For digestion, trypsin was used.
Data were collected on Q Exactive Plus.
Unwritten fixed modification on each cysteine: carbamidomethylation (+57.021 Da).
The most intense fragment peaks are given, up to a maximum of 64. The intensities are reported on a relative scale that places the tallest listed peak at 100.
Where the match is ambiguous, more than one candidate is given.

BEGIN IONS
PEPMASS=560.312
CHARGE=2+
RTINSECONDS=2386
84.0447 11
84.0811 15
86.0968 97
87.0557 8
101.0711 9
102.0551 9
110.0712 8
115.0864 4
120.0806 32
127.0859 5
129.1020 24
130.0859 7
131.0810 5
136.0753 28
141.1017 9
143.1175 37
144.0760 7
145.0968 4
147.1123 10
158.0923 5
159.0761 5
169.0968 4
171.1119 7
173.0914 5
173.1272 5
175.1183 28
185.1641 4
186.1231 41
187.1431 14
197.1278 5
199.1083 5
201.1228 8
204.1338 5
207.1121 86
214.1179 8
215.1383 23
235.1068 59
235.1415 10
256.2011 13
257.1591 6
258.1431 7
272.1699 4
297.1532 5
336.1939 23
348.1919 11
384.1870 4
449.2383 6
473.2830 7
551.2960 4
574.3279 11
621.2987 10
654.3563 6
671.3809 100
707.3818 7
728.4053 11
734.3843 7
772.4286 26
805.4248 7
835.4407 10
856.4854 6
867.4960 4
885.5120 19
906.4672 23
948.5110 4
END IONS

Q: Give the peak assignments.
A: y1 +R (175.1183), y4 +GQI (473.2830), y5 +T (574.3279), y6 +P (671.3809), y6++ (336.1939), y7 +T (772.4286), y8 +L (885.5120), b2 +SF (235.1068), b3 +L (348.1919), b4 +T (449.2383), y1-NH3 (158.0923), y6-NH3 (654.3563), y8-H2O (867.4960), a2 (207.1121), int(TG-CO) (131.0810), int(TG) (159.0761), int(TP-CO) (171.1119), int(LT-CO) (187.1431), int(LT-H2O) (197.1278), int(TP) (199.1083), int(LT) (215.1383), int(PTGQ) (384.1870), immonium Q-NH3 (84.0447), immonium L/I (86.0968), immonium Q (101.0711), immonium F (120.0806)

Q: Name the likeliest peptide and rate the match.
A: SFLTPTGQIR
Probability correct: 99%

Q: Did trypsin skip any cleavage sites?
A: The peptide contains none.

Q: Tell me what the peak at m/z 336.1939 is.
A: That peak, m/z 336.1939, is y6++: the last 6 residues (PTGQIR), charge 2+.

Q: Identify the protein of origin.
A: Ribosomal protein S18 (PTTT1_LOCUS43999, A0A8J9TKI7), residues 11 to 20.

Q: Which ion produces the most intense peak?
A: The ion y6 gives the peak at m/z 671.3809; it corresponds to the last 6 residues (PTGQIR), charge 1+.